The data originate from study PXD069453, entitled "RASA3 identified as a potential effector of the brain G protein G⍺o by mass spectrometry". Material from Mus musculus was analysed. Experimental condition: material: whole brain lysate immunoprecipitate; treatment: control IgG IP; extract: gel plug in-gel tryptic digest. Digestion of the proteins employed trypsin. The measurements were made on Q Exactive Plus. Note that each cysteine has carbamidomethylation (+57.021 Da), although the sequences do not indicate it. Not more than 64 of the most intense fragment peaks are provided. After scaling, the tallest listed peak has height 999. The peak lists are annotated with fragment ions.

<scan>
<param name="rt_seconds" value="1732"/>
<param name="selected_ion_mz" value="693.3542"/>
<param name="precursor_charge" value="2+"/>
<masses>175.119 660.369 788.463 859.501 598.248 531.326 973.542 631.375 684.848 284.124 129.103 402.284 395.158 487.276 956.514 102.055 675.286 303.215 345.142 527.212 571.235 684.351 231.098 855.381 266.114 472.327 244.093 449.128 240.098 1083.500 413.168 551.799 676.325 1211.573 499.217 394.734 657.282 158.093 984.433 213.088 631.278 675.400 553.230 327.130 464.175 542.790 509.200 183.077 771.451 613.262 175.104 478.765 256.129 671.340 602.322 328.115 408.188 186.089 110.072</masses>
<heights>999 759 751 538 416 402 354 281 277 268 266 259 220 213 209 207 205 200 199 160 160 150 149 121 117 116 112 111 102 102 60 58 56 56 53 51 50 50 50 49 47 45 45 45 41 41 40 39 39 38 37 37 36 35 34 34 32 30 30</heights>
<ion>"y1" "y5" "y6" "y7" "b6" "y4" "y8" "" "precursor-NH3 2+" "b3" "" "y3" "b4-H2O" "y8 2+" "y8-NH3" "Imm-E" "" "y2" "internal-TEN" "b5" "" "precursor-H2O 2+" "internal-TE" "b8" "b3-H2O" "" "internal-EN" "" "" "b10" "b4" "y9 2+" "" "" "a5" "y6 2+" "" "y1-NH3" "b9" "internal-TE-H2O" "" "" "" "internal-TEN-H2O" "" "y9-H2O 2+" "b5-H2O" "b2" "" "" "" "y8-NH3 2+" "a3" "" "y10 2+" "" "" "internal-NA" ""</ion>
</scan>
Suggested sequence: [Gln->pyro-Glu]-QATENAKEEVKR
Estimated confidence: confident, 99%
Chemical formula: C57H96N18O22; Precursor mass error: -0.6 ppm; Species: Mus musculus; Measured neutral mass: 1384.694 Da